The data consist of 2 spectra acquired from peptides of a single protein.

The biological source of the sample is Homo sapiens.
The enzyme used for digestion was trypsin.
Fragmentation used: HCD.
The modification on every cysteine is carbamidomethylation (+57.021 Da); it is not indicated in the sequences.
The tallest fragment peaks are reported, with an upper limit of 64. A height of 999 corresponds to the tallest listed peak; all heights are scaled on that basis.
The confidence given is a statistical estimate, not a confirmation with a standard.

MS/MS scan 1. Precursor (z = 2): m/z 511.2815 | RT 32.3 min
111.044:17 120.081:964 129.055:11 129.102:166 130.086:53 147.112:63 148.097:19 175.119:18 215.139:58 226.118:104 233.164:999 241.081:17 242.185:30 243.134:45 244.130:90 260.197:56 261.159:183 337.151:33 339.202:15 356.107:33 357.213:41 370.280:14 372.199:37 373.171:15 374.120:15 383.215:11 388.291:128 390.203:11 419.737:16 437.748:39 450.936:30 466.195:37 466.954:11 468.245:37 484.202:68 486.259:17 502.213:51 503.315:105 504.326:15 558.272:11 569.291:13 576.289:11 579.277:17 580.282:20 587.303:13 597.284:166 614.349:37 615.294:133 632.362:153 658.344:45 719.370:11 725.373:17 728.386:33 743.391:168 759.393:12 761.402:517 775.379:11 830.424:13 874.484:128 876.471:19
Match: FLEEN[Deamidated]KIK
Match confidence: 0.99
What each peak is: 120.081 imm(F) | 129.102 y1-H2O | 130.086 y1-NH3 | 147.112 y1 | 215.139 int. LE-CO | 233.164 a2 | 242.185 y2-H2O | 243.134 int. LE | 244.130 int. N[Deamidated]K | 260.197 y2 | 261.159 b2 | 356.107 int. EEN[Deamidated]-H2O | 357.213 int. N[Deamidated]KI | 370.280 y3-H2O | 372.199 y6-H2O^2+ | 373.171 b6-NH3^2+ | 374.120 int. EEN[Deamidated] | 388.291 y3 | 390.203 b3 | 437.748 y7^2+ | 502.213 int. EEN[Deamidated]K | 503.315 y4 | 614.349 y5-H2O | 632.362 y5 | 743.391 y6-H2O | 761.402 y6 | 874.484 y7

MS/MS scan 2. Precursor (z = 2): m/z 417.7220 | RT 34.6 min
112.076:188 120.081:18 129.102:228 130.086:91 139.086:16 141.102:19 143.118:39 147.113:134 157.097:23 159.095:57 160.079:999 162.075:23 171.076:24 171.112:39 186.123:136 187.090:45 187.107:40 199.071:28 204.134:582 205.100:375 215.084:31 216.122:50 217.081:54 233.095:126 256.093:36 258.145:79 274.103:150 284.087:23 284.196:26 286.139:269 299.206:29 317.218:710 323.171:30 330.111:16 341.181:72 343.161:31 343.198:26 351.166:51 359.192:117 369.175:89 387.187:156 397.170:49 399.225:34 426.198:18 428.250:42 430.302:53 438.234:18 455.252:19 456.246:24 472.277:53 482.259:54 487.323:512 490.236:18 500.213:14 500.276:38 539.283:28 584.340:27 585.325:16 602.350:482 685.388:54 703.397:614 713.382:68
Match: MTDGILGK
Match confidence: 0.99
What each peak is: 129.102 y1-H2O | 130.086 y1-NH3 | 143.118 int. GI-CO | 147.113 y1 | 171.112 int. GI | 186.123 y2-H2O | 187.107 y2-NH3 | 199.071 int. TD-H2O | 204.134 y2 | 205.100 a2 | 215.084 b2-H2O | 217.081 int. TD | 233.095 b2 | 256.093 int. TDG-H2O | 274.103 int. TDG | 284.196 int. GIL | 286.139 int. DGI | 299.206 y3-H2O | 317.218 y3 | 330.111 b3-H2O | 343.198 y7-H2O^2+ | 387.187 int. TDGI | 399.225 int. DGIL | 430.302 y4 | 487.323 y5 | 500.213 b5-H2O | 584.340 y6-H2O | 585.325 y6-NH3 | 602.350 y6 | 685.388 y7-H2O | 703.397 y7

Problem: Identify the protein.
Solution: Arfaptin-2 (ARFIP2, P53365).

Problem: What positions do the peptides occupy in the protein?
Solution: MTDGILGK (1-8), FLEENKIK (285-292).

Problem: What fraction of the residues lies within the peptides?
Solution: They cover 16 of 341 residues (5%).